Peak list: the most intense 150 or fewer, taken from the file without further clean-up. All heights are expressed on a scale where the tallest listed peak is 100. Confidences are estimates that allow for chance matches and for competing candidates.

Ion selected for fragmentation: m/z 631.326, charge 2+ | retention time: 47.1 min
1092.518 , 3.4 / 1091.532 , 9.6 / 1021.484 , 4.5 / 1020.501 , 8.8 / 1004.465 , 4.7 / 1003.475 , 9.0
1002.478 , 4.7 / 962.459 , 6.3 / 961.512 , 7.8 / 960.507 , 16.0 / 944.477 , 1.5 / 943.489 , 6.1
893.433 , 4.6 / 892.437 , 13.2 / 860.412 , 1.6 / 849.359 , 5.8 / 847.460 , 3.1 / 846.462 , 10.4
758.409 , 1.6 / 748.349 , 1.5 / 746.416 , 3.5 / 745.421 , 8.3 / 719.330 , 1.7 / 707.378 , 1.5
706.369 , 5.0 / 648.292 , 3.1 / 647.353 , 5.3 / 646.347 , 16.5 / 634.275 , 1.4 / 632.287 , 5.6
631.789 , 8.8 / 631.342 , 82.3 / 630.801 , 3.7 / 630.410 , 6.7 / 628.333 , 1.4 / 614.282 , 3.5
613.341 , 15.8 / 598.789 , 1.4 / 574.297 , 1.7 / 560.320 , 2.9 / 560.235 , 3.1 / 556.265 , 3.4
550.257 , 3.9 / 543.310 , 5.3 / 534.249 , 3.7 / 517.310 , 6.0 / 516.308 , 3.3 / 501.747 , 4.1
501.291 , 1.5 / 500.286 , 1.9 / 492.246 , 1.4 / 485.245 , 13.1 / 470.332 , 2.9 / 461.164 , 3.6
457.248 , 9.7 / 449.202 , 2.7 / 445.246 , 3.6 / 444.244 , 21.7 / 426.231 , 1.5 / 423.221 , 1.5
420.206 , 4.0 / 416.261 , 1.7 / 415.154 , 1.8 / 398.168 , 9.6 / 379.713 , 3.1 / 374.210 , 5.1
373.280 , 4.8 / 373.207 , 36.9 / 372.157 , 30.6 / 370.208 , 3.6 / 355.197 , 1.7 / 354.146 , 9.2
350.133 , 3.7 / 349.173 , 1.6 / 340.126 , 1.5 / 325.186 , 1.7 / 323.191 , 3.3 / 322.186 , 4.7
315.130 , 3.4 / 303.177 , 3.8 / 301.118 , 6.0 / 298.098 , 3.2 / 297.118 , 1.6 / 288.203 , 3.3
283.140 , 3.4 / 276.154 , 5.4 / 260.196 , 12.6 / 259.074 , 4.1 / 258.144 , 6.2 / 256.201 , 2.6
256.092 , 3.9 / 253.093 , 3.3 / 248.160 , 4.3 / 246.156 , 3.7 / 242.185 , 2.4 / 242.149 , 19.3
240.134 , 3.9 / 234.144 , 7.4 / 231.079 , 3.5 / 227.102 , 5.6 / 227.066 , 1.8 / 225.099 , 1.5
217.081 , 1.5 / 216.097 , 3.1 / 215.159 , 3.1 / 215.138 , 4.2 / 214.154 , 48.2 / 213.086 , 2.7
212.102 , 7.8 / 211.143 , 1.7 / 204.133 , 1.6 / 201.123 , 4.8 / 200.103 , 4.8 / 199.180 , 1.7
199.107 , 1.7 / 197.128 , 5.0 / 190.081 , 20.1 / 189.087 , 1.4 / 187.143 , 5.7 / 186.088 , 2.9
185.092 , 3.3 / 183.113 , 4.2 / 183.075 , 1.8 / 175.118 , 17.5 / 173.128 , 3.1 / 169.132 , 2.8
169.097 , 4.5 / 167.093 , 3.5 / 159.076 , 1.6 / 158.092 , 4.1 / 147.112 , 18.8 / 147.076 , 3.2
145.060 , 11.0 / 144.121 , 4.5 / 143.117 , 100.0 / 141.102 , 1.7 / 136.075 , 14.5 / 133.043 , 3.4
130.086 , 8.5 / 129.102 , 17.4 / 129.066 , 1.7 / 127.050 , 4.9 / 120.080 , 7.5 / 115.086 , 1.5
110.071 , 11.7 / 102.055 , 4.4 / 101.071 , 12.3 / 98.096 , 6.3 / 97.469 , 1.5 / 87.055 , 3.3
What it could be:
1) [Carbamidomethyl]-LAQGEYVAPEK [0.85]
Chemical formula: C56H88N14O19
Calculated mass: 1260.6350 Da
Explained intensity: 42%
Cleavages seen: 9 of 10
Neutral mass: 1260.637 Da
Residues the ladder does not order: G4-E5
Marked peaks:
147.112 → y1
276.154 → y2
373.207 → y3
444.244 → y4
543.310 → y5
706.369 → y6
892.437 → y8
1020.501 → y9
1091.532 → y10
242.149 → b2
370.208 → b3
556.265 → b5
719.330 → b6
129.102 → y1-H2O
130.086 → y1-NH3
258.144 → y2-H2O
355.197 → y3-H2O
426.231 → y4-H2O
1002.478 → y9-H2O
1003.475 → y9-NH3
501.747 → y9-H2O++
143.117 → a1
214.154 → a2
141.102 → internal AP-CO
158.092 → internal QG-CO
169.097 → internal AP
186.088 → internal QG
199.107 → internal PE-CO
200.103 → internal AQ
227.102 → internal PE
297.118 → internal QGE-H2O
315.130 → internal QGE
350.133 → internal GEY
449.202 → internal GEYV
101.071 → immonium Q
102.055 → immonium E
136.075 → immonium Y
144.121 → a1 iso1
215.159 → a2 iso1
374.210 → y3 iso1
445.246 → y4 iso1
707.378 → y6 iso1
893.433 → y8 iso1

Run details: The material is from Mus musculus. Sample details: genotype: wild type. Protease: trypsin. The mass spectrometer used was Q Exactive Plus, with HCD as the fragmentation method.